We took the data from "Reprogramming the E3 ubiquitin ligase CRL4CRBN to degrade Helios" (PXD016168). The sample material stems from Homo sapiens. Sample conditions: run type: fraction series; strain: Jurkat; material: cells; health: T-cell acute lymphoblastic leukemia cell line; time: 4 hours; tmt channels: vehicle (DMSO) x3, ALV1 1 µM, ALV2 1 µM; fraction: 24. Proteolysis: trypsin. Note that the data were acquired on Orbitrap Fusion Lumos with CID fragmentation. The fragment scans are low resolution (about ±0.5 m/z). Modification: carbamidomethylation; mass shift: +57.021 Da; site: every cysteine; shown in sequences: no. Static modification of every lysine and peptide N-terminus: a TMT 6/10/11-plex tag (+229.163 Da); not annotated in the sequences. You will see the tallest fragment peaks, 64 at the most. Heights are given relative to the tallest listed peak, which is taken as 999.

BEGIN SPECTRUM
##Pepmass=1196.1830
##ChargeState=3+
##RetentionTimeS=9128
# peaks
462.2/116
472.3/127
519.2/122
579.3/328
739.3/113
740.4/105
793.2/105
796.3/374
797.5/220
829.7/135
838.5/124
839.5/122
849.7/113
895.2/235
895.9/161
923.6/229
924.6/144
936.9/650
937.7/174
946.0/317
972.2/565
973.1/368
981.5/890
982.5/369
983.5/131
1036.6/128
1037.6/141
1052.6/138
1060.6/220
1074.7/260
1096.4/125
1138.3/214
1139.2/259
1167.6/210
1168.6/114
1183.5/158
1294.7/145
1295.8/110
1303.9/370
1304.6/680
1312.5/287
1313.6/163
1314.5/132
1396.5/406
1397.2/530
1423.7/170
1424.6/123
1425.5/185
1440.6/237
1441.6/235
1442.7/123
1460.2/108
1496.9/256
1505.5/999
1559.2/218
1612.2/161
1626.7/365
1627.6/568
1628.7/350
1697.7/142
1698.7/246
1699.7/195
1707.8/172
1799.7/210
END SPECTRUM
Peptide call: IEPCGHLMCTSCLTAWQESDGQGCPFCR, probability 0.99
Precursor mass error: +1.2 ppm | Cleavages seen: 15 of 27 | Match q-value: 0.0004 | Source protein: E3 ubiquitin-protein ligase CBL-B (CBLB, Q13191) | Protein positions: 385-412 | Precursor neutral mass: 3585.527 Da | Order taken from the database: I1-E2, P3-H6, L7-M8, C9-C12, G21-Q22, P25-R28
Peak annotations: b6²⁺ (462.2), b2 (472.3), y4 (579.3), y5 (739.3), y6 (796.3), y6 isotope (797.5), b12²⁺ (838.5), y14²⁺ (849.7), b13²⁺ (895.2), b6 (923.6), b6 isotope (924.6), b15-H2O²⁺ (972.2), y8 (981.5), y8 isotope (982.5), b7 or y17²⁺ (1036.6), y9 (1096.4), b17²⁺ (1138.3), b8 (1167.6), b8 isotope (1168.6), y10 (1183.5), b20-H2O²⁺ (1294.7), b20²⁺ (1303.9), y11 (1312.5), y11 isotope (1313.6), b22²⁺ (1396.5), y12 (1440.6), y12 isotope (1441.6), y13 (1626.7), y14 (1697.7)